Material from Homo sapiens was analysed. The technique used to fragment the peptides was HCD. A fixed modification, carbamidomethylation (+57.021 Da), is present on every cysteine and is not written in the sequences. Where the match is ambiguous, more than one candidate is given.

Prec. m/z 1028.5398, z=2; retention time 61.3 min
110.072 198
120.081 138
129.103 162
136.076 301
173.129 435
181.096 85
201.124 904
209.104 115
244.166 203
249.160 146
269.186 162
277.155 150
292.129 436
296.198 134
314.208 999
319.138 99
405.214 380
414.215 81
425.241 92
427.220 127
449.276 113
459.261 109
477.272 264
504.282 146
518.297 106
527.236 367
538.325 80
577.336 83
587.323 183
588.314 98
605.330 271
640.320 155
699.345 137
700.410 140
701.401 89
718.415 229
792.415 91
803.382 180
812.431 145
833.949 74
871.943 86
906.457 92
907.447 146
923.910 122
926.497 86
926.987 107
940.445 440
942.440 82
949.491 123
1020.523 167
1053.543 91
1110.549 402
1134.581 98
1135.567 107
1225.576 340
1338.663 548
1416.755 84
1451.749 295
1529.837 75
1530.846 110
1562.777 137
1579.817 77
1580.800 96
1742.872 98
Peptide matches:
- SLLYQILDGIHYLHANW (almost certain, 99%)
Mods: none
Formula: C98H142N24O25
Theoretical neutral mass: 2055.0578 Da
Explained intensity: 76%
Backbone bonds with an ion: 14 of 16
Fragment matches:
- 319.138: y2
- 527.236: y4
- 640.320: y5
- 803.382: y6
- 940.445: y7
- 1110.549: y9
- 1225.576: y10
- 1338.663: y11
- 1451.749: y12
- 1579.817: y13
- 1742.872: y14
- 871.943: y14^2
- 201.124: b2
- 314.208: b3
- 477.272: b4
- 605.330: b5
- 718.415: b6
- 1416.755: b12
- 1529.837: b13
- 833.949: b14^2
- 926.497: b16^2
- 1562.777: y13-NH3
- 296.198: b3-H2O
- 459.261: b4-H2O
- 587.323: b5-H2O
- 700.410: b6-H2O
- 173.129: a2
- 449.276: a4
- 577.336: a5
- 209.104: int(HA)
- 249.160: int(LY-CO)
- 277.155: int(LY)
- 292.129: int(YQ)
- 405.214: int(LYQ)
- 414.215: int(IHY)
- 518.297: int(LLYQ)
- 110.072: Imm-H
- 136.076: Imm-Y
- 1530.846: b13 M+1